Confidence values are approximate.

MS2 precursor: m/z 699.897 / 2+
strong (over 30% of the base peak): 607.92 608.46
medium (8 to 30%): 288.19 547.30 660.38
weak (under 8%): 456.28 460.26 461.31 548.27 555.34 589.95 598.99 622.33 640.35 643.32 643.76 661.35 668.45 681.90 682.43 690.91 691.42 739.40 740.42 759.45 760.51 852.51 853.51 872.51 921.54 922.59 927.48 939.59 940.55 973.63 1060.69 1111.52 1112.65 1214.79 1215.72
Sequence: LAPGSTLVLSGDLR
Certainty: 0.99
Mods: none
Molecular formula: C61H107N17O20
Theoretical neutral mass: 1397.7878 Da
Intensity explained: 76%
Cleavages seen: 8 of 13
Residues the ladder does not order: L1-A2, P3-S5, G11-D12, L13-R14
Fragment matches: y2 = 288.19; y4 = 460.26; y4 isotope = 461.31; y5 = 547.30; y5 isotope = 548.27; y12-18(2+) = 598.99; y12(2+) = 607.92; b7-18 = 622.33; b7 = 640.35; y6 = 660.38; y6 isotope = 661.35; parent-18(2+) = 690.91; b8 = 739.40; b8 isotope = 740.42; y7 = 759.45; y7 isotope = 760.51; b9 = 852.51; b9 isotope = 853.51; y8 = 872.51; b10-18 = 921.54; b10 = 939.59; b10 isotope = 940.55; y9 = 973.63; b12 = 1111.52; b12 isotope = 1112.65; y12 = 1214.79; y12 isotope = 1215.72

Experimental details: Sample species: Prymnesium parvum. Sample conditions: strain: 12B1; material: lyophilized cell pellet; extract: tryptic peptides (urea/SDS lysate). Cleaved with trypsin. Mass spectrometer Orbitrap Fusion, fragmentation CID. Fragment tolerance: 0.5 m/z.